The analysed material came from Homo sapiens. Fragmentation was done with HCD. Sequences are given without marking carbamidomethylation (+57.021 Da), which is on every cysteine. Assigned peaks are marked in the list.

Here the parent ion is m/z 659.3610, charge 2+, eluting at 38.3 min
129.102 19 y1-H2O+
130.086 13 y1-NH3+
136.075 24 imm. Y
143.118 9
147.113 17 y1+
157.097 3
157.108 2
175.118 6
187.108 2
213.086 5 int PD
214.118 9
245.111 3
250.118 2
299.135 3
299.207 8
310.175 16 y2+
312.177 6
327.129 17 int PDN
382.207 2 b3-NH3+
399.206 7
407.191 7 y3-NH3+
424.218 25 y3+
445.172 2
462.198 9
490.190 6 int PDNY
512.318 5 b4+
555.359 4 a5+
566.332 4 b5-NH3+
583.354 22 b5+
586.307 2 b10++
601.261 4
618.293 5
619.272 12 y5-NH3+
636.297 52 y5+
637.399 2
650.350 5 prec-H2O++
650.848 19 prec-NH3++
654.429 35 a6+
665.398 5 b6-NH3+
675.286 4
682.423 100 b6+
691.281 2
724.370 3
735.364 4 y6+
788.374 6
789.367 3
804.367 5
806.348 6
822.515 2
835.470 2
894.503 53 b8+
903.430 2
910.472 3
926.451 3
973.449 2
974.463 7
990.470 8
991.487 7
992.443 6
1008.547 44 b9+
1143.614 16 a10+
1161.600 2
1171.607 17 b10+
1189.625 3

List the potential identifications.
RELLAVPDNYK
P(correct): 0.99
Other possibilities: n/a

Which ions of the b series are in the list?
b4, b5, b6, b8, b9 and b10.

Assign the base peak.
m/z 682.423 is assigned as b6+, that is, the first 6 residues (RELLAV), charge 1+.